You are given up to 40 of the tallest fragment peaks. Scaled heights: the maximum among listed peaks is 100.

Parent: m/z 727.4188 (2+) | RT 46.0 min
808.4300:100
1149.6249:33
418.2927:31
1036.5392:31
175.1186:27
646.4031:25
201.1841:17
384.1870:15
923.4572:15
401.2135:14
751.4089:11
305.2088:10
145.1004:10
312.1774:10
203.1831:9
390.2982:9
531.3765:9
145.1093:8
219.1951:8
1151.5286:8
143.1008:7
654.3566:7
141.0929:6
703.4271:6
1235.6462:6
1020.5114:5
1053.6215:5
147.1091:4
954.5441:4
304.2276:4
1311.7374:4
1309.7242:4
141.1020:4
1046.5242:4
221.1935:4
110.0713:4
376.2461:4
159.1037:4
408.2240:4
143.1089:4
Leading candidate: (itraq8)-ILDGPPGVPER
P(correct): 99%
Formula: C58[13C]7H108N17[15N]O19; Monoisotopic mass: 1452.8243 Da; Precursor mass error: -0.9 ppm; Bond coverage: 8 of 10; Residues the ladder does not order: P6-G7, P9-E10
Ions assigned:
  808.4300 y8
  418.2927 b1
  1036.5392 y10
  175.1186 y1
  646.4031 b3
  384.1870 y3-NH3
  923.4572 y9
  401.2135 y3
  751.4089 y7
  390.2982 a1
  531.3765 b2
  654.3566 y6
  703.4271 b4
  1053.6215 b8
  954.5441 b7

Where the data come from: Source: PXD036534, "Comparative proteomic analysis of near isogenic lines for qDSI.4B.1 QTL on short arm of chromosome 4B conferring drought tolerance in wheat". This sample is of Triticum aestivum origin. Near-isogenic wheat lines differing at the drought tolerance QTL qDSI.4B.1 on chromosome 4BS (tolerant versus susceptible isolines) were grown under well-watered or drought stress conditions, and flag leaves were sampled 7 days after anthesis. Leaf proteomes were compared by iTRAQ 8-plex labelling to find proteins behind the tolerance, with three biological replicates. Recorded for this sample: strain: near-isogenic line pair qDSI.4B.1-8; material: flag leaf; time: 7 days after anthesis; fraction: 8. Digestion protease: trypsin. Mass spectrometer used: Q Exactive HF.